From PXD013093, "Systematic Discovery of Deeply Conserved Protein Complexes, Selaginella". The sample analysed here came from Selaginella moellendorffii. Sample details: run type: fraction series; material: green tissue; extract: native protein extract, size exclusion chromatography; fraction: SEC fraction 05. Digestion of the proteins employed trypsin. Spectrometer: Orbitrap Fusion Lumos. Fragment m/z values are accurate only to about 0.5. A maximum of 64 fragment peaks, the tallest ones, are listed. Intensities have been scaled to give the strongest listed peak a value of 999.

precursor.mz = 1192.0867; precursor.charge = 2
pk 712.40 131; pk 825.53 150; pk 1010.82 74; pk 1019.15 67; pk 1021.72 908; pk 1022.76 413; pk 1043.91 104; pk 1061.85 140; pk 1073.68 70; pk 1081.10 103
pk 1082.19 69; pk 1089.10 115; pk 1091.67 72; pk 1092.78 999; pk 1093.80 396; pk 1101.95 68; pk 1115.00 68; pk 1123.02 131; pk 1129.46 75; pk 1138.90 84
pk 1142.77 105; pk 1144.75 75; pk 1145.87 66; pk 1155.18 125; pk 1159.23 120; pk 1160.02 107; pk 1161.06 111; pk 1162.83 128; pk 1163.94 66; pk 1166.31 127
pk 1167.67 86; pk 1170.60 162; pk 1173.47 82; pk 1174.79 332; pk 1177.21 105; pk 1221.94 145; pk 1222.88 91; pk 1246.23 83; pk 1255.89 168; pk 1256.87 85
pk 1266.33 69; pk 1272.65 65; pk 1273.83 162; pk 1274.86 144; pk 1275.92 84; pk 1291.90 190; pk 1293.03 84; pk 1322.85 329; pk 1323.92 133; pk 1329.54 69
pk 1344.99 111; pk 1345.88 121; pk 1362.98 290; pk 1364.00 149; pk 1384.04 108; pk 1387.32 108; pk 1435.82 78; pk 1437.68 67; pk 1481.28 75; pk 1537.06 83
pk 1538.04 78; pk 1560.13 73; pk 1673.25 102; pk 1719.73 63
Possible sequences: {"GVVSDLFETLTEAPVLGSDDYR": "90%"}
PTMs: none; Chemical formula: C105H163N25O38; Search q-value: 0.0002; Neutral mass: 2382.159 Da; Residues the ladder does not order: G1-E8, P14-V15, G17-R22
Annotated peaks:
pk 712.40 131 [y6]; pk 825.53 150 [y7]; pk 1010.82 74 [unassigned]; pk 1019.15 67 [unassigned]; pk 1021.72 908 [y9]; pk 1022.76 413 [y9 13C]; pk 1043.91 104 [b10-H2O]; pk 1061.85 140 [b10]; pk 1073.68 70 [unassigned]; pk 1081.10 103 [unassigned]
pk 1082.19 69 [unassigned]; pk 1089.10 115 [unassigned]; pk 1091.67 72 [unassigned]; pk 1092.78 999 [y10]; pk 1093.80 396 [y10 13C]; pk 1101.95 68 [unassigned]; pk 1115.00 68 [unassigned]; pk 1123.02 131 [unassigned]; pk 1129.46 75 [unassigned]; pk 1138.90 84 [unassigned]
pk 1142.77 105 [unassigned]; pk 1144.75 75 [b11-H2O]; pk 1145.87 66 [b11-H2O 13C]; pk 1155.18 125 [unassigned]; pk 1159.23 120 [unassigned]; pk 1160.02 107 [unassigned]; pk 1161.06 111 [unassigned]; pk 1162.83 128 [b11]; pk 1163.94 66 [unassigned]; pk 1166.31 127 [unassigned]
pk 1167.67 86 [unassigned]; pk 1170.60 162 [unassigned]; pk 1173.47 82 [unassigned]; pk 1174.79 332 [unassigned]; pk 1177.21 105 [unassigned]; pk 1221.94 145 [y11]; pk 1222.88 91 [y11 13C]; pk 1246.23 83 [unassigned]; pk 1255.89 168 [unassigned]; pk 1256.87 85 [unassigned]
pk 1266.33 69 [unassigned]; pk 1272.65 65 [unassigned]; pk 1273.83 162 [b12-H2O]; pk 1274.86 144 [b12-H2O 13C]; pk 1275.92 84 [unassigned]; pk 1291.90 190 [b12]; pk 1293.03 84 [b12 13C]; pk 1322.85 329 [y12]; pk 1323.92 133 [y12 13C]; pk 1329.54 69 [unassigned]
pk 1344.99 111 [b13-H2O]; pk 1345.88 121 [unassigned]; pk 1362.98 290 [b13]; pk 1364.00 149 [b13 13C]; pk 1384.04 108 [unassigned]; pk 1387.32 108 [unassigned]; pk 1435.82 78 [y13]; pk 1437.68 67 [unassigned]; pk 1481.28 75 [unassigned]; pk 1537.06 83 [y14]
pk 1538.04 78 [y14 13C]; pk 1560.13 73 [unassigned]; pk 1673.25 102 [unassigned]; pk 1719.73 63 [unassigned]